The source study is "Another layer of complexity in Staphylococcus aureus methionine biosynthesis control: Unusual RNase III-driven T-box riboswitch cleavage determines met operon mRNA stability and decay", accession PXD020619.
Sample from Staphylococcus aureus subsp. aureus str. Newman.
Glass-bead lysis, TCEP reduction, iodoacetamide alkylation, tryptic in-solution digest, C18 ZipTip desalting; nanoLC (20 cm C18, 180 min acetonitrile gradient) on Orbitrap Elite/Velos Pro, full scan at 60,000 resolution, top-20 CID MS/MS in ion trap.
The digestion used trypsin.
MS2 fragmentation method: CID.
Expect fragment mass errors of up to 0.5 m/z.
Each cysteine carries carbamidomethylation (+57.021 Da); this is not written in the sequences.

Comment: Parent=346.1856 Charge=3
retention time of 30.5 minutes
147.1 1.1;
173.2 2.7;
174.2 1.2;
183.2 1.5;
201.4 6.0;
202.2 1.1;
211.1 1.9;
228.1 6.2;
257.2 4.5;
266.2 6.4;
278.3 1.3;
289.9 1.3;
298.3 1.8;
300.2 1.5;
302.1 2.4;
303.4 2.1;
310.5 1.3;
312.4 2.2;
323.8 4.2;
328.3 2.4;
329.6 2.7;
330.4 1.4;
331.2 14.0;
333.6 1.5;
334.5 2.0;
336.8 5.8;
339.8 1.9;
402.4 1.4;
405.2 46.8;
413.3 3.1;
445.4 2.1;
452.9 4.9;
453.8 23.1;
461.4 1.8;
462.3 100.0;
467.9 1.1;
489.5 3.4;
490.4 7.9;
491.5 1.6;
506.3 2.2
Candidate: INYDEVRK
Confidence: very high
PTMs: none; Chemical formula: C45H73N13O15; Calculated monoisotopic mass: 1035.5349 Da; Mass error: +0.1 ppm; Explained intensity: 60%; Bonds covered: 5 of 7; Order not shown by the fragments: E5-V6, R7-K8
Ions assigned: 303.4 (y2+) | 266.2 (y4++) | 323.8 (y5++) | 405.2 (y6++) | 462.3 (y7++) | 228.1 (b2+) | 506.3 (b4+)